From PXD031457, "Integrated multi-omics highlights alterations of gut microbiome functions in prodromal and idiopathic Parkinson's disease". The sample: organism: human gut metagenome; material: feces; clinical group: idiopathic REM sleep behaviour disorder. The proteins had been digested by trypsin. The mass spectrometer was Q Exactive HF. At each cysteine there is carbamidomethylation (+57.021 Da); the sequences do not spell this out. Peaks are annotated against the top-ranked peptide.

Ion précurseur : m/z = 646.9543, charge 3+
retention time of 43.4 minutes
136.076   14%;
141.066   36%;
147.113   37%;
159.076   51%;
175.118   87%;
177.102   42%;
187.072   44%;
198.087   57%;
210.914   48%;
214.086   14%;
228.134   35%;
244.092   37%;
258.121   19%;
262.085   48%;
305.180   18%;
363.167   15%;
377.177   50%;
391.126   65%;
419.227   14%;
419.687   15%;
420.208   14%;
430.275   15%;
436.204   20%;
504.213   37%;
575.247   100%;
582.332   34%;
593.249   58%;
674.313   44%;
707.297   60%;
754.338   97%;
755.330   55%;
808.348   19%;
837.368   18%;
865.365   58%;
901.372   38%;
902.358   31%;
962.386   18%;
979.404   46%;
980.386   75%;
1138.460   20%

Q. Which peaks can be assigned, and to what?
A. 575.247 -> b5, 175.118 -> y1, 391.126 -> b3, 707.297 -> y6, 593.249 -> y5, 865.365 -> y8, 198.087 -> b2-CH4SO, 262.085 -> b2, 979.404 -> y9, 674.313 -> b6, 504.213 -> b4, 808.348 -> y7, 962.386 -> y9-NH3

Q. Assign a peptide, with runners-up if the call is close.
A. M[Oxidation]NELAVQASNGTNSDTDR
ID confidence: 99%

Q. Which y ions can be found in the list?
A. y1, y5, y6, y7, y8 and y9.